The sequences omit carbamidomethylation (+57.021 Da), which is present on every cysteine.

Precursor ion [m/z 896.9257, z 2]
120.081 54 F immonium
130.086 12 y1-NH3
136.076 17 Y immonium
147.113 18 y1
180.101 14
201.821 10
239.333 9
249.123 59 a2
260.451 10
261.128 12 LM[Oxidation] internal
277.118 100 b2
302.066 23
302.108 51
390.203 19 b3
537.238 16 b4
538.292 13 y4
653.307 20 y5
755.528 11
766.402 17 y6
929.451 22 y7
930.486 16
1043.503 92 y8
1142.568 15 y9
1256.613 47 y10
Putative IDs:
1. FELM[Oxidation]NVNYIDDYLK (prob. 0.99)
Elemental formula: C82H121N17O26S
Precursor mass error: -1.2 ppm
Neutral mass: 1791.837 Da

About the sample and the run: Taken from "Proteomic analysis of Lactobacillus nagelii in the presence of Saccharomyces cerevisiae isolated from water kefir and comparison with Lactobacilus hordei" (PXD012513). Recorded for this sample: organism: Liquorilactobacillus hordei; strain: TMW 1.1822; material: whole culture cells; treatment: none (single culture); time: 10 hour; medium: water kefir medium. The digesting enzyme was trypsin. The measurements used Q Exactive HF as the mass spectrometer and HCD for fragmentation.